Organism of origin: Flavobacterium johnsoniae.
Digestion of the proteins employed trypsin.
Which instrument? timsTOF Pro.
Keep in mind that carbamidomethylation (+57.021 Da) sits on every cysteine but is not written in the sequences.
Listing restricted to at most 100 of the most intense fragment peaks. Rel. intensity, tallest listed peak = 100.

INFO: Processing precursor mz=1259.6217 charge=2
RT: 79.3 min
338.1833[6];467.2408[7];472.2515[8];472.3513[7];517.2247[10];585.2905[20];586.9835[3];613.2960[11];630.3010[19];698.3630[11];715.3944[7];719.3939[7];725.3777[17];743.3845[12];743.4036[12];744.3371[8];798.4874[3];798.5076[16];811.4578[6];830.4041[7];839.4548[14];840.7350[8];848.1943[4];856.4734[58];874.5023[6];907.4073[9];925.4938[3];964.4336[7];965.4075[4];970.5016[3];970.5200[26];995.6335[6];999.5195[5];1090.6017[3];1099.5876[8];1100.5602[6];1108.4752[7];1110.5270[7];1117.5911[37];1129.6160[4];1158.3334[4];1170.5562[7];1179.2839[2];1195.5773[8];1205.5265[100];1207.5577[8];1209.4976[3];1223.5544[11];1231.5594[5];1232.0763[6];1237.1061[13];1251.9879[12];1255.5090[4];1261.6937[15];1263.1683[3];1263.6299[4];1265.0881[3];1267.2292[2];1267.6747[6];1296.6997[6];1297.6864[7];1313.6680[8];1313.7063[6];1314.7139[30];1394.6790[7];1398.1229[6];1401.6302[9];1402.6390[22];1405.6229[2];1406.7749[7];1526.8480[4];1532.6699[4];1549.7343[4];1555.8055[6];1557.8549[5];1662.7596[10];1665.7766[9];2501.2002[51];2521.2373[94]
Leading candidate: NVTSDLLINFPVPGSGYDYQYR (confidence 0.99)
Modifications: none | Chemical formula: C115H168N28O36 | Calculated monoisotopic mass: 2517.2176 Da | Precursor mass error: +4.5 ppm | Share of listed intensity explained: 40% | Backbone bonds with an ion: 12 of 21 | Neutral mass: 2517.229 Da
Interpreted peaks: 338.1833 [y(2)], 517.2247 [b(5)], 630.3010 [b(6)], 725.3777 [b(7)-H2O], 743.3845 [b(7)], 744.3371 [y(5)], 839.4548 [b(8)-NH3], 856.4734 [b(8)], 907.4073 [y(6)], 964.4336 [y(7)], 970.5200 [b(9)], 1099.5876 [b(10)-H2O], 1100.5602 [b(10)-NH3], 1108.4752 [y(9)], 1117.5911 [b(10)], 1205.5265 [y(10)], 1296.6997 [b(12)-NH3], 1313.7063 [b(12)], 1401.6302 [y(12)], 1662.7596 [y(14)]